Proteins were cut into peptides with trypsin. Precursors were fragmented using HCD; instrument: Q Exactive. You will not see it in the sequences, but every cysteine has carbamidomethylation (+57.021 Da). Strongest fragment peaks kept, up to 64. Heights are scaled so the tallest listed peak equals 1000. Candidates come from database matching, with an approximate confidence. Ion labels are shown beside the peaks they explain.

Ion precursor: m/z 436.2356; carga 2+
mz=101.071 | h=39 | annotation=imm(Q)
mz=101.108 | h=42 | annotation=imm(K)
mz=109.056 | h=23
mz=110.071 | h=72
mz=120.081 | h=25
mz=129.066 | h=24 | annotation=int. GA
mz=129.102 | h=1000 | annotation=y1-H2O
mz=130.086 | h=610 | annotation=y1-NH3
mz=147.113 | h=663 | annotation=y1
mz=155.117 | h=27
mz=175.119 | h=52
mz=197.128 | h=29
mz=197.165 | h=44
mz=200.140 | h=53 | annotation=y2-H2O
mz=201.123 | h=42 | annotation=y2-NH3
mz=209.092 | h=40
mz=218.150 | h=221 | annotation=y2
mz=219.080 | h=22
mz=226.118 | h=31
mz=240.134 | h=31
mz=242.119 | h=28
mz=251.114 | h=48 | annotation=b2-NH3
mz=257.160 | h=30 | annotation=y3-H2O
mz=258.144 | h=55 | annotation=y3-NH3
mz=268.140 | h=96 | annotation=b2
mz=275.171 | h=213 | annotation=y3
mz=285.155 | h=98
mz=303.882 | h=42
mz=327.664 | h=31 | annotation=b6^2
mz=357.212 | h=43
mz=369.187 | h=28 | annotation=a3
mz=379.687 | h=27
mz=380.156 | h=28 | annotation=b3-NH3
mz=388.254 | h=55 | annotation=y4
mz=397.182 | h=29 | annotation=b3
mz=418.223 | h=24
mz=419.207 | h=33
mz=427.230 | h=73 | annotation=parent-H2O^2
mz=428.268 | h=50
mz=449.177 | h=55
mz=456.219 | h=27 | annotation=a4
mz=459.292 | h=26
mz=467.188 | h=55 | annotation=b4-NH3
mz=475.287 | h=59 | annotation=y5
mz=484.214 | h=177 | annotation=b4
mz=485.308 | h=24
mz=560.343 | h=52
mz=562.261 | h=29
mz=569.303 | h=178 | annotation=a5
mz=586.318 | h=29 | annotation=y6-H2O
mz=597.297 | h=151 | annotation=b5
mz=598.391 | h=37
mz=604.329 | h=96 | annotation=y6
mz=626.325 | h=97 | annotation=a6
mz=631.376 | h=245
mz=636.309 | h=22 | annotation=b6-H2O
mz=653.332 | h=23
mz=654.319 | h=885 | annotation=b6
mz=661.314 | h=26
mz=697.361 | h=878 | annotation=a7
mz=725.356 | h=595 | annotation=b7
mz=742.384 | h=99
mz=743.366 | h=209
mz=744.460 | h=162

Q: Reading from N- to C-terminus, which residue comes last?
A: Lysine (K)

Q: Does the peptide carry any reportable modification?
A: Yes, it carries cyclisation to pyroglutamate on the N-terminus.

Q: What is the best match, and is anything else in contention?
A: [-17.0265]-QRESLGAK (confidence 99%)